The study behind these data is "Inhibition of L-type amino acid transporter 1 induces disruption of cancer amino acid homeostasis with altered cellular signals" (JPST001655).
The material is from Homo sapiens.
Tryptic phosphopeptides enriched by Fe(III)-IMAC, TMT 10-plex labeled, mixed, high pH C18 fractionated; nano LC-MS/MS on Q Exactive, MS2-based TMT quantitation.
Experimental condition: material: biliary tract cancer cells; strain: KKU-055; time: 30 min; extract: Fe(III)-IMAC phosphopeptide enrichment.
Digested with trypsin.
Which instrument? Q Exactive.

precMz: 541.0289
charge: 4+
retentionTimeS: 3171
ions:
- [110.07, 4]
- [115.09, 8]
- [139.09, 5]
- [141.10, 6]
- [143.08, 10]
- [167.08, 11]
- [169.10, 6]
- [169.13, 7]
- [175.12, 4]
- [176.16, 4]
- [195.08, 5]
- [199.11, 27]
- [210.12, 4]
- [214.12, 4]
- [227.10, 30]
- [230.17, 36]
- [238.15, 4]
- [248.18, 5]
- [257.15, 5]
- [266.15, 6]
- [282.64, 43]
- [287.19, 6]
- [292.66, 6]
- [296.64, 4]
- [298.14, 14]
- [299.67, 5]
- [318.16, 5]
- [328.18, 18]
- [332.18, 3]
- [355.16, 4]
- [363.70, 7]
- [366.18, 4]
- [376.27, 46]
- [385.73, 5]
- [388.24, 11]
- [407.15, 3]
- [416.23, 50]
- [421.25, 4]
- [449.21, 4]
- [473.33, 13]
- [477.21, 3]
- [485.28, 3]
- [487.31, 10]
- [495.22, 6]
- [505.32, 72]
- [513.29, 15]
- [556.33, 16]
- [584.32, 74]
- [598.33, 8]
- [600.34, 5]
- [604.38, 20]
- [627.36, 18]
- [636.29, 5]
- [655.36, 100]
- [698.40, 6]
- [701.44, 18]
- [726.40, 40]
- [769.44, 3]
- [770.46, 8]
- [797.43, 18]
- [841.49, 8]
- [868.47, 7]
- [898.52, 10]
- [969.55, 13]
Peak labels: y1 (376.27), y2 (505.32), y3 (604.38), y4 (701.44), b1 (287.19), b2 (416.23), b3 (513.29), b4 (584.32), b5 (655.36), b6 (726.40), b7 (797.43), b8 (868.47), y2-H2O (487.31), y5-H3PO4 (770.46), y5-H3PO4++ (385.73), y6-H3PO4 (841.49), y6-H3PO4++ (421.25), y7-H3PO4 (898.52), y8-H3PO4 (969.55), y8-H3PO4++ (485.28), y10-H3PO4++ (598.33), a2 (388.24), a4 (556.33), a5 (627.36), a6 (698.40), a7 (769.44), internal AA-CO (115.09), internal PA-CO (141.10), internal AA (143.08), internal PA (169.10), internal EP-CO (199.11), internal AAA (214.12), internal EP (227.10), internal EPA (298.14), internal PEAG (355.16), cleaved tag (230.17)
Leading candidate: (tmt)-GEPAAAAAPEAGAS(ph)PVEK(tmt)
Certainty: almost certain, 99%
Lower-ranked matches: none
Mods: a TMT 6/10/11-plex tag on the N-terminus, phosphorylation on S14 and a TMT 6/10/11-plex tag on K18
Calculated mass: 2160.0870 Da
Precursor mass error: -0.2 ppm
Protein match: Myristoylated alanine-rich C-kinase substrate (MARCKS, P29966)
Position in protein: 88-105
Organism: Homo sapiens
Order not fixed by the main ion series: P9-S14